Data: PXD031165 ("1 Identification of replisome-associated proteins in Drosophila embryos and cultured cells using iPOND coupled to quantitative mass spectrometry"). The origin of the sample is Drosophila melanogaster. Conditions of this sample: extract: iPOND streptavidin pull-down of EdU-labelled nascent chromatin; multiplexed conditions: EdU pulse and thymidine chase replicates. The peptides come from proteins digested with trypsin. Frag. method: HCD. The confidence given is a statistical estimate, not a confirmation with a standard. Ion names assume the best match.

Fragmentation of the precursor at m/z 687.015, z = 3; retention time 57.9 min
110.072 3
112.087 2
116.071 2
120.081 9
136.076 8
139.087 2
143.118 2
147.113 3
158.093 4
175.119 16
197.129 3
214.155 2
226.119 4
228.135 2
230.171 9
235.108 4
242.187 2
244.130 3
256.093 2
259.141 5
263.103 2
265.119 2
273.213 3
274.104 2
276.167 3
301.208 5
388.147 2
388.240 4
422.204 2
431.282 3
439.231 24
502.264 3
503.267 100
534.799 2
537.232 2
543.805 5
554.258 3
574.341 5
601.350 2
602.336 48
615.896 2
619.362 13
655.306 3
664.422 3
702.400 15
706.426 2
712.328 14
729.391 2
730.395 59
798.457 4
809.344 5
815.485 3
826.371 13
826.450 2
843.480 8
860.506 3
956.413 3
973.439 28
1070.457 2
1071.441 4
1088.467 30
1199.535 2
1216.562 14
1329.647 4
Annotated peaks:
- 112.087: immonium R-17
- 120.081: immonium F
- 136.076: immonium Y
- 158.093: y1-17
- 175.119: y1
- 230.171: intact tag
- 256.093: b3-18
- 259.141: y2-17
- 274.104: b3
- 276.167: y2
- 388.147: int NGTD
- 422.204: y3-17
- 439.231: y3
- 534.799: b8-18(2+)
- 537.232: y4-17
- 543.805: b8(2+)
- 554.258: y4
- 655.306: y5
- 712.328: y6
- 809.344: y7-17
- 826.371: y7
- 956.413: y8-17
- 973.439: y8
- 1070.457: y9-18
- 1071.441: y9-17
- 1088.467: y9
Suggested sequence: ASDVQIK(tmt)DFNGTDYTR
Posterior probability: 99%
Modified residues: a TMT 6/10/11-plex tag on K7; Chemical formula: C86[13C]4H140N23[15N]O31; Calculated mass: 2058.0221 Da; Share of listed intensity explained: 37%; Backbone bonds with an ion: 10 of 15; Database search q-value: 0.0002; Taxon: Drosophila melanogaster; Neutral mass: 2058.023 Da; Order not fixed by the main ion series: A1-D3, V4-K7